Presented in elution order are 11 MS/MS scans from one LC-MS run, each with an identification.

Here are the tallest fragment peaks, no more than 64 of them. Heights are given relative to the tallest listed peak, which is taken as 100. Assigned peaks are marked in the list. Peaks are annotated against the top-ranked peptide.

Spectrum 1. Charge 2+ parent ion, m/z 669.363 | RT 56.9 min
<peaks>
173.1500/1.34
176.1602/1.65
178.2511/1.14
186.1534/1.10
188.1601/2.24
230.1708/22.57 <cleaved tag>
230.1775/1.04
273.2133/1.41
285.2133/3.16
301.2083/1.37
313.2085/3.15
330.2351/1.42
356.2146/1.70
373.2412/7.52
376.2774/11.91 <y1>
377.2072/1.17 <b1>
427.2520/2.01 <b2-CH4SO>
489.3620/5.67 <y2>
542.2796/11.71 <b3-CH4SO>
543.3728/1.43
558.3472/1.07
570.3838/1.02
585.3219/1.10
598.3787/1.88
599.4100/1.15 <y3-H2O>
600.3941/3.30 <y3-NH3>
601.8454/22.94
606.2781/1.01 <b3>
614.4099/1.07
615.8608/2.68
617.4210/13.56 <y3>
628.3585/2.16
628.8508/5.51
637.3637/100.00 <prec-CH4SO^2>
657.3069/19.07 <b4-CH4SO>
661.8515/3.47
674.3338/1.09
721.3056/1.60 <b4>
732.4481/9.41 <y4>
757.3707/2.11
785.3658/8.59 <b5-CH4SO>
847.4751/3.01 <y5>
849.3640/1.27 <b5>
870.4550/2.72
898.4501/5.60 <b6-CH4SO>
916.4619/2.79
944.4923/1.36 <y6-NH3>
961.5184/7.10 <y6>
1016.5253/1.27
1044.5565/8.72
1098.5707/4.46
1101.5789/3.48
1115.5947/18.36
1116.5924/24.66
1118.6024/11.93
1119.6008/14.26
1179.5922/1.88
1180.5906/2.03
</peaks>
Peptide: (+229.16)-M(+15.99)NDDQLK(+229.16) (confidence 90%)
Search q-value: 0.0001
Measured neutral mass: 1336.711 Da
Residues the ladder does not order: none

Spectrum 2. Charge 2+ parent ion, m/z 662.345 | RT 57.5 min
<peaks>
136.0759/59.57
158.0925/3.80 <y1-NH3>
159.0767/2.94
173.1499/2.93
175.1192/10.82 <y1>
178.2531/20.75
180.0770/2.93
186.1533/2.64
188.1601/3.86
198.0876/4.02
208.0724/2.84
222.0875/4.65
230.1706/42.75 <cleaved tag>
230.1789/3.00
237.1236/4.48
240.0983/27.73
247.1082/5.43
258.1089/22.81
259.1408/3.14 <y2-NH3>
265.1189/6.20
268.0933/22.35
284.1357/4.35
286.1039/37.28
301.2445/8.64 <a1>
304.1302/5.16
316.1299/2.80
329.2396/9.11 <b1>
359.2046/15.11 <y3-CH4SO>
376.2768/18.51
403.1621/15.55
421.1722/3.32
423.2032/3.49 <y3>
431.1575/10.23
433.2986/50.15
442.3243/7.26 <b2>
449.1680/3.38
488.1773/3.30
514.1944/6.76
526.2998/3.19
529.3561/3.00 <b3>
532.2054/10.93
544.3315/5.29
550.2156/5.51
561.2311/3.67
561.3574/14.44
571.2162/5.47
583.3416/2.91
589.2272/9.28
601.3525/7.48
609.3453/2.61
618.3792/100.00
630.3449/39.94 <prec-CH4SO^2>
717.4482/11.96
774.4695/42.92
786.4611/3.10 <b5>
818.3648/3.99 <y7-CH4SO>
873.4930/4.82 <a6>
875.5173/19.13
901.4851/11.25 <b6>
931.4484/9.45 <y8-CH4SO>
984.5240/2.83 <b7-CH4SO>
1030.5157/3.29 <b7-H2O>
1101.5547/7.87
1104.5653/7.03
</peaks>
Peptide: (+229.16)-VLSQEDM(+15.99)TR (confidence 90%)
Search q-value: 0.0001
Measured neutral mass: 1322.675 Da
Residues the ladder does not order: Q4-E5, M7-T8

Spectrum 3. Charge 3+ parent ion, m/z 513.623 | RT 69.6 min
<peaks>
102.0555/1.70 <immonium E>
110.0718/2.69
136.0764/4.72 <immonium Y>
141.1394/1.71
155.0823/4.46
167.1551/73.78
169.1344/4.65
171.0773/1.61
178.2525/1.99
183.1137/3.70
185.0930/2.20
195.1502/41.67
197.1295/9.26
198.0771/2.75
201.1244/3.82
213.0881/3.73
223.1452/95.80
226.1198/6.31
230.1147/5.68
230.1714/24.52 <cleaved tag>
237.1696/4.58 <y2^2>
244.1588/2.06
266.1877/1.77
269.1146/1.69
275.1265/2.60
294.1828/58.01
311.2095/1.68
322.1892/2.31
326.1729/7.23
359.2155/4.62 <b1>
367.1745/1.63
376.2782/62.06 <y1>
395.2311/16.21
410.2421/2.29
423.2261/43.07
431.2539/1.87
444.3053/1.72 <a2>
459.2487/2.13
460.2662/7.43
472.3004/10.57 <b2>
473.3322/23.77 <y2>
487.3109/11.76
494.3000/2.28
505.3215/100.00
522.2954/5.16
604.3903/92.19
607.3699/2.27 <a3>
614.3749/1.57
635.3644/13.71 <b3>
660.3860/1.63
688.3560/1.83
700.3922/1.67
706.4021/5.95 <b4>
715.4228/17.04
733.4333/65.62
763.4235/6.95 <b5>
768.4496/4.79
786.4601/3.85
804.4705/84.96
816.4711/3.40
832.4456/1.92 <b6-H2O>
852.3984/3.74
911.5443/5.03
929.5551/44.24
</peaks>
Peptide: (+229.16)-ELYAGSTDPK(+229.16) (confidence 90%)
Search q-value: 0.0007
Measured neutral mass: 1537.847 Da
Residues the ladder does not order: S6-D8

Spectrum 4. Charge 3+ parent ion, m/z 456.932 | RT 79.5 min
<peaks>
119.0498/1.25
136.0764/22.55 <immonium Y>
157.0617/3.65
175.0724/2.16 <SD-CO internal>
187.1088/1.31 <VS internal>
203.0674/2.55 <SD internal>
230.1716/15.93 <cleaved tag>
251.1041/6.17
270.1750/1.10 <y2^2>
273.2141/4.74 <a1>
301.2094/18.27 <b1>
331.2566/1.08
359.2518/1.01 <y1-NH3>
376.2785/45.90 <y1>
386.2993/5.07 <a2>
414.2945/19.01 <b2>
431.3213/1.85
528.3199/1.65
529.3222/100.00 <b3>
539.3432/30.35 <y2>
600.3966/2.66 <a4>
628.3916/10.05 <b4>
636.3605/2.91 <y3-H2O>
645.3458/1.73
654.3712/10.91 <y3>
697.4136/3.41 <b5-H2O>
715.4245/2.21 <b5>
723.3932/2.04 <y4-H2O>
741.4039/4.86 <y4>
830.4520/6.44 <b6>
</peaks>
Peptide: (+229.16)-ALDVSDYK(+229.16) (confidence 99%)
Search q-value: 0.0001
Measured neutral mass: 1367.774 Da
Residues the ladder does not order: none

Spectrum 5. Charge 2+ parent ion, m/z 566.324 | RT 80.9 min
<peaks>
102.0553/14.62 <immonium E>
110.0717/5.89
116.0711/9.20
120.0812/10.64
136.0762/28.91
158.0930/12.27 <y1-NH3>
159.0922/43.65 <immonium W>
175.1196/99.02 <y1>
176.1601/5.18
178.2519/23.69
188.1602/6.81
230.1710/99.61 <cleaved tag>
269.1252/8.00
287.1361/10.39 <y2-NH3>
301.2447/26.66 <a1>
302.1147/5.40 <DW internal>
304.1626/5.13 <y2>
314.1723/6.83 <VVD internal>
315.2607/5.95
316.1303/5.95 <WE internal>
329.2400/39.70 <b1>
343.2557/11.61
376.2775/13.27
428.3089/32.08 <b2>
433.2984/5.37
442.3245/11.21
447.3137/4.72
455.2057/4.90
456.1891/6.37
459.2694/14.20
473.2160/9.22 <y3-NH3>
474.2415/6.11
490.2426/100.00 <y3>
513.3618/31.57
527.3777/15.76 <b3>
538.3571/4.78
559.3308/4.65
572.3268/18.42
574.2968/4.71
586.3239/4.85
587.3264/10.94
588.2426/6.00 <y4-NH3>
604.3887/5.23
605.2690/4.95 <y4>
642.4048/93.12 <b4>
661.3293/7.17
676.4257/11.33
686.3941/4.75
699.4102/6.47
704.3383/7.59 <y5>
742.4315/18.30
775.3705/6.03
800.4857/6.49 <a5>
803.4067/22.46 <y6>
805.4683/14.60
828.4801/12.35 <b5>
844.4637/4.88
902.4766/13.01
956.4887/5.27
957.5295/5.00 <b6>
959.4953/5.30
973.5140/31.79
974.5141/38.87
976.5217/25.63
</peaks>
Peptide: (+229.16)-VVVDWER (confidence 99%)
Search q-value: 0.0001
Measured neutral mass: 1130.633 Da
Residues the ladder does not order: none

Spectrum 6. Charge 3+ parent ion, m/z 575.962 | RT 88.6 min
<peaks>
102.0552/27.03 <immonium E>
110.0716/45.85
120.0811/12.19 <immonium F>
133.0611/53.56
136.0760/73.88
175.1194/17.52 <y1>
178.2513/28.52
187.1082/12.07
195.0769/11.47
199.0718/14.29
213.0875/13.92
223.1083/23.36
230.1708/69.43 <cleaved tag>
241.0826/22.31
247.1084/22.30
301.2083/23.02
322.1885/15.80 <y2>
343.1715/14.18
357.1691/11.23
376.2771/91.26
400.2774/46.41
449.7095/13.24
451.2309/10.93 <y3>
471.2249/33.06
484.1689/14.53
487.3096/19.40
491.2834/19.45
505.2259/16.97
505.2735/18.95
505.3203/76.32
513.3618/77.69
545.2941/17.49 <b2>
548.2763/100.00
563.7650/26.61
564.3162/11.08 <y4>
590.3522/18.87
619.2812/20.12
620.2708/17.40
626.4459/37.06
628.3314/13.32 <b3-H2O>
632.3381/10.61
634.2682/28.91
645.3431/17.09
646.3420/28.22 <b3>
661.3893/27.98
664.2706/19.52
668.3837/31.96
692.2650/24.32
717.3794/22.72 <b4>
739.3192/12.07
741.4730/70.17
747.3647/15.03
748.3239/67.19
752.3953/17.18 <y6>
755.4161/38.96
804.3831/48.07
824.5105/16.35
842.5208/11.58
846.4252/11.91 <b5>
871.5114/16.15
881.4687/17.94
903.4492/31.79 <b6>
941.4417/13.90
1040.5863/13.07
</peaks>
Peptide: (+229.16)-WETAEGASTIEFR (confidence 90%)
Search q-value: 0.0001
Measured neutral mass: 1724.864 Da
Residues the ladder does not order: W1-E2, S8-T9
Probably mixed in: (+229.16)-AVLLDTESYEK(+229.16), 3+, precursor 576.00. Ions: y1 (376.2771), b2 (400.2774), y2 (505.3203), b3 (513.3618), b4 (626.4459), y3 (668.3837), b5 (741.4730), y4 (755.4161), b6 (842.5208)

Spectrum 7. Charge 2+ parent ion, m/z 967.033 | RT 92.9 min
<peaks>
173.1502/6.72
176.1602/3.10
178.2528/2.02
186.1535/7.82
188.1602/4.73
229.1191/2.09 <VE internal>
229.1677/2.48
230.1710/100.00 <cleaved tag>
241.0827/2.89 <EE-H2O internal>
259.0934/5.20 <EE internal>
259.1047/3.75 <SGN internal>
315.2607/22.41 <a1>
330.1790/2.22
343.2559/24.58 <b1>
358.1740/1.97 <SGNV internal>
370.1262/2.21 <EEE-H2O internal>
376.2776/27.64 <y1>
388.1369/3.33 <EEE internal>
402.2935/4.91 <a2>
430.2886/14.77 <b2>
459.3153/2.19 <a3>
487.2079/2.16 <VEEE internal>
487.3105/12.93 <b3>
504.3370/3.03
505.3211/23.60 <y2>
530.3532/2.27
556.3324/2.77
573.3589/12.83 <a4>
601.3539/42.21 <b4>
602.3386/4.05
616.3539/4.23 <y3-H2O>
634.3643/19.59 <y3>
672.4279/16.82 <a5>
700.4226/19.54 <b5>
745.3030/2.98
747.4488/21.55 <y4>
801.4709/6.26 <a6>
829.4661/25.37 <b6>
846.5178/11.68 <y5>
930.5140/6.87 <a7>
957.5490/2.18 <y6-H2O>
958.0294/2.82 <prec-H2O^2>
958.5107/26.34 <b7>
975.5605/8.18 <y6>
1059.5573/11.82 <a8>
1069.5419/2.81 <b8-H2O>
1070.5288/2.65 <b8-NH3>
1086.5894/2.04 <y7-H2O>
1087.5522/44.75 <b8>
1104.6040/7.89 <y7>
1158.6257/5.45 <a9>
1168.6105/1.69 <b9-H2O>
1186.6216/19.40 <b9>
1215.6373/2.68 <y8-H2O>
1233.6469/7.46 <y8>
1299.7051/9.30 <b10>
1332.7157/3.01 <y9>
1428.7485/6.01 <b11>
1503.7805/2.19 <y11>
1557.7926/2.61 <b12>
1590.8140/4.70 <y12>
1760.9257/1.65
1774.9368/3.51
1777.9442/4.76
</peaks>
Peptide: (+229.16)-LSGNVEEEVLEEK(+229.16) (confidence 99%)
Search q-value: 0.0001
Measured neutral mass: 1932.051 Da
Residues the ladder does not order: none

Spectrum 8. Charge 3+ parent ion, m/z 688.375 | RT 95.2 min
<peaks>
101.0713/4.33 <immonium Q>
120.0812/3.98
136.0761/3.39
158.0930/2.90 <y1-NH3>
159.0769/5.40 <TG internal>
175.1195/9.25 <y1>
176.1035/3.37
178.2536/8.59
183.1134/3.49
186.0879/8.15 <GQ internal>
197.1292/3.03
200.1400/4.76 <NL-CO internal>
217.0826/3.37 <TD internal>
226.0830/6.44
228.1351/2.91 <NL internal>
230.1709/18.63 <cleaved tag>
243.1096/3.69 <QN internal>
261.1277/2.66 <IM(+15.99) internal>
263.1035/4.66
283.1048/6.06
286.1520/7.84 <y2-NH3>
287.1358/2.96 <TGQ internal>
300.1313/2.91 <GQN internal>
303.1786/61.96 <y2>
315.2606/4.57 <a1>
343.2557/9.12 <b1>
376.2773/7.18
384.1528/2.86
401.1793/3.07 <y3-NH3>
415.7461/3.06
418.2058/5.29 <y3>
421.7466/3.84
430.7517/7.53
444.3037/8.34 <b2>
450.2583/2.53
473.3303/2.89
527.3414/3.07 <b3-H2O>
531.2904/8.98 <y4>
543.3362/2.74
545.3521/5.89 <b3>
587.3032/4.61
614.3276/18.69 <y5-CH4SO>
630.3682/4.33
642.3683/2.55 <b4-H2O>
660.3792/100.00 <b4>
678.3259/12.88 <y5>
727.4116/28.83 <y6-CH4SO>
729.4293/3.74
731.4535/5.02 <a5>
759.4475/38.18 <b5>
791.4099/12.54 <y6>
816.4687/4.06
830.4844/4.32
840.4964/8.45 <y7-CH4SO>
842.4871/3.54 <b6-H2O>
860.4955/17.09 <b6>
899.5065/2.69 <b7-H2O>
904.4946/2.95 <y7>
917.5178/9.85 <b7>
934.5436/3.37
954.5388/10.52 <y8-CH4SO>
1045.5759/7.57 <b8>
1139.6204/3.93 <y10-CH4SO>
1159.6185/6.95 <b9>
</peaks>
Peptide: (+229.16)-LTTDVTGQNLIM(+15.99)LDQR (confidence 99%)
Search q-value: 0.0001
Measured neutral mass: 2062.103 Da
Residues the ladder does not order: none

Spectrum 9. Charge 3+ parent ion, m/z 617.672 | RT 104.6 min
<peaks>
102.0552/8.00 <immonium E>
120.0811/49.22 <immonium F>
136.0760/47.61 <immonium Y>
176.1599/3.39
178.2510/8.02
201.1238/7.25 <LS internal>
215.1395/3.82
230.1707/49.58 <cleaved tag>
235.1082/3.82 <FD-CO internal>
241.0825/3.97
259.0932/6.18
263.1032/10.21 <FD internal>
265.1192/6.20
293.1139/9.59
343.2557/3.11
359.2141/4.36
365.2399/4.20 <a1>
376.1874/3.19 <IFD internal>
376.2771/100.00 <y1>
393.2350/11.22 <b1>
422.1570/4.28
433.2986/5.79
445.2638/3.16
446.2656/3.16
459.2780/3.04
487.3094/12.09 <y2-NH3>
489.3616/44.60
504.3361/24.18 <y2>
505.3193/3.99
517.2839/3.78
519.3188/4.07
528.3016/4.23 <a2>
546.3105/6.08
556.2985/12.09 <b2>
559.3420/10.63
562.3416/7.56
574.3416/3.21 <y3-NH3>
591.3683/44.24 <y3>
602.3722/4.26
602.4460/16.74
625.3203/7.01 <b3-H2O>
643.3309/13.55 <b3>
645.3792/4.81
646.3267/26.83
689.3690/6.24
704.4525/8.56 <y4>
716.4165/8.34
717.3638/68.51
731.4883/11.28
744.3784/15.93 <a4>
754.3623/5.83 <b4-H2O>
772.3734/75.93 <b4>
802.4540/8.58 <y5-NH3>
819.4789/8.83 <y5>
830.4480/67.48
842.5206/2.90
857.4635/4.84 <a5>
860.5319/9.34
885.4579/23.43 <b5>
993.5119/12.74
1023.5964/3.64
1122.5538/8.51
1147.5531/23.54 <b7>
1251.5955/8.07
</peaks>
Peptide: (+229.16)-YYSEIFDLSQK(+229.16) (confidence 99%)
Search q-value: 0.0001
Measured neutral mass: 1849.994 Da
Residues the ladder does not order: none

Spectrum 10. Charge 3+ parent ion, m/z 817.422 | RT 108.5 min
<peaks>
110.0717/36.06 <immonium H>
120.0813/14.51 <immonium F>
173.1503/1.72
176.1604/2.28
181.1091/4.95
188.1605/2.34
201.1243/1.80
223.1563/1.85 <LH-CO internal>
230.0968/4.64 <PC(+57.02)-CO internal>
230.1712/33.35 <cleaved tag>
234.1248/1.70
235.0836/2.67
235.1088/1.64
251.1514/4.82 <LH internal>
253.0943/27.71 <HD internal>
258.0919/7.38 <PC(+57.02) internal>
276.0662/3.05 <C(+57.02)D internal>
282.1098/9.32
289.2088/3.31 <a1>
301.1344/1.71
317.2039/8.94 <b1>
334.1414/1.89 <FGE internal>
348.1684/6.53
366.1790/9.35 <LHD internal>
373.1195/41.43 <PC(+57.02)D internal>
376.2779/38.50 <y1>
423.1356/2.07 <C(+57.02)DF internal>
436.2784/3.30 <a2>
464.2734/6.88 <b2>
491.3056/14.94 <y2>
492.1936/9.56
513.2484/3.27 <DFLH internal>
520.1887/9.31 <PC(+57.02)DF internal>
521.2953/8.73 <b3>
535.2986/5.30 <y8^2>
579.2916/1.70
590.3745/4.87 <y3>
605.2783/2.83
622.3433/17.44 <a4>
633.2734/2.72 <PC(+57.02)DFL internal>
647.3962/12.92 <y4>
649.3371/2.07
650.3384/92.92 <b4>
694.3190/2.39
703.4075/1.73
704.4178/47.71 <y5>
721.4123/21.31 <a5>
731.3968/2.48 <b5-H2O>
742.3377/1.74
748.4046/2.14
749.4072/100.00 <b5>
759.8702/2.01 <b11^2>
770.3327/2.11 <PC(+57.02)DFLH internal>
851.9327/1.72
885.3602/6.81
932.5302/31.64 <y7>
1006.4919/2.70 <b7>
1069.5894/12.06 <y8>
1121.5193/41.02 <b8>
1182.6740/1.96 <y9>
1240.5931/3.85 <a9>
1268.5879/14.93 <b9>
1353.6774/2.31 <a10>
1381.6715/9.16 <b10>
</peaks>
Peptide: (+229.16)-SFGEVPC(+57.02)DFLHDIGGVDK(+229.16) (confidence 99%)
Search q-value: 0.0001
Measured neutral mass: 2449.244 Da
Residues the ladder does not order: P6-C7, D12-I13

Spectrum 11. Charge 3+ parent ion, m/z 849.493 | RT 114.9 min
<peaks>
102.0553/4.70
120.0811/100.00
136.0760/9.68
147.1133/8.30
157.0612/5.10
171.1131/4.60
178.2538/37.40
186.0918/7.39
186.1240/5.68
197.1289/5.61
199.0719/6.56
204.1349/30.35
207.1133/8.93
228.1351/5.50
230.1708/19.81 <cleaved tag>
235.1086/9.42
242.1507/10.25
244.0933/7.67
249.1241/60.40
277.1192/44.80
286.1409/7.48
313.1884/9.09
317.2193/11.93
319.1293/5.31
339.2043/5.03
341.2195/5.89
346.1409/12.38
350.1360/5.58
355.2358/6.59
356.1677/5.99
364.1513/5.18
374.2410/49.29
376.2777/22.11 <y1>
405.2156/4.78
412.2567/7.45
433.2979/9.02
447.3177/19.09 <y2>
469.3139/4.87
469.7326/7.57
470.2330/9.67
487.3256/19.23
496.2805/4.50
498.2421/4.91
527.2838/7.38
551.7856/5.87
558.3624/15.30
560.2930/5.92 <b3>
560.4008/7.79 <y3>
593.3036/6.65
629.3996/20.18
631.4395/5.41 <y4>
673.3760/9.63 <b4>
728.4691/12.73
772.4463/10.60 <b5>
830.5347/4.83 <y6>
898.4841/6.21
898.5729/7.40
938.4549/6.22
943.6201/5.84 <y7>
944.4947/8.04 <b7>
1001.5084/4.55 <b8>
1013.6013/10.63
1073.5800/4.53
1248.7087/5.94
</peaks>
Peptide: (+229.16)-TNDLVGDGTTTSIVLAQALAK(+229.16) (confidence 90%)
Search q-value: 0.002
Measured neutral mass: 2545.457 Da
Residues the ladder does not order: T1-D3, G6-D7, T9-V14, A16-Q17

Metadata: The origin of the sample is Desulfitobacterium hafniense DCB-2. Cell pellets sonicated, SDS-solubilised, FASP digestion with Lys-C/trypsin, TMT10plex labelling, pooled, OFF-Gel fractionation into 12 fractions; nano RP C18 LC on Orbitrap Fusion Lumos, top-speed DDA with HCD. The sample: strain: DCB-2; material: cells; extract: OFF-Gel peptide fraction; fraction: 01. The proteins had been digested by trypsin. How were the spectra acquired? On Orbitrap Fusion Lumos, using HCD.